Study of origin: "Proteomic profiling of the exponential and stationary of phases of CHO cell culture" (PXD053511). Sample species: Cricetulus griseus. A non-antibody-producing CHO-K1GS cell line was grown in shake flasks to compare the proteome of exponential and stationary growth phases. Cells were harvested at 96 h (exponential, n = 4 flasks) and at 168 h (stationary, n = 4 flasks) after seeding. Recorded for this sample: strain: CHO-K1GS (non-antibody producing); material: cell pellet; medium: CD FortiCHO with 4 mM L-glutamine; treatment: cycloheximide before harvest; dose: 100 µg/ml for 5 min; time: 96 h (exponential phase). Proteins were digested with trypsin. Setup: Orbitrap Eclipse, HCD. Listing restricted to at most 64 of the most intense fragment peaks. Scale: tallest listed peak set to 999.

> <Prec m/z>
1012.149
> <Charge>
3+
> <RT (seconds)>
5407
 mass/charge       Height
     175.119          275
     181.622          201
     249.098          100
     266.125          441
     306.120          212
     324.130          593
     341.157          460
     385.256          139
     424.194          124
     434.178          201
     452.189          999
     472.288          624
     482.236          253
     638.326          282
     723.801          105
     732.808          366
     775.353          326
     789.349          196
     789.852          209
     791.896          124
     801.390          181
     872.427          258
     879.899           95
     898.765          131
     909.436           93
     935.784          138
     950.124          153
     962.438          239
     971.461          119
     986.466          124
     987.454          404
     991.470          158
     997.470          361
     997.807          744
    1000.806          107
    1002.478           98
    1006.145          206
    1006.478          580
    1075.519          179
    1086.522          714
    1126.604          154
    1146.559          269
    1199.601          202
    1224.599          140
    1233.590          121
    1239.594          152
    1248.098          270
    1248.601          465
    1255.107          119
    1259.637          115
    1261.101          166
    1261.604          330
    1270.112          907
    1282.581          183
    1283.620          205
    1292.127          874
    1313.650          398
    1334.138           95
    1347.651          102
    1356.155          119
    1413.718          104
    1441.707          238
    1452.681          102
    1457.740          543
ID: ADHQPLTEASYVNLPTIALC[Carbamidomethyl]NTDSPLR + a calcium ion in place of two protons (+37.947 Da) (site open) (toss-up)
Measured neutral mass: 3033.425 Da
Interpreted peaks: 452.189: b4 | 1292.127: y23 2+ | 472.288: y4 | 324.130: b3 | 1006.478: precursor-NH3 3+ | 1457.740: y13 | 266.125: int(HQ) | 732.808: b13 2+ | 175.119: y1 | 1146.559: y10 | 962.438: y8 | 306.120: b3-H2O | 789.852: b14 2+ M+1 | 1006.145: precursor-H2O 3+ | 1283.620: y23-NH3 2+ | 434.178: b4-H2O | 789.349: b14 2+ | 1075.519: y9 | 950.124: y25 3+ | 385.256: y3 | 424.194: a4 | 971.461: b18-H2O 2+ | 1356.155: y24 2+ | 1259.637: y11 | 723.801: b13-H2O 2+ | 1347.651: y24-NH3 2+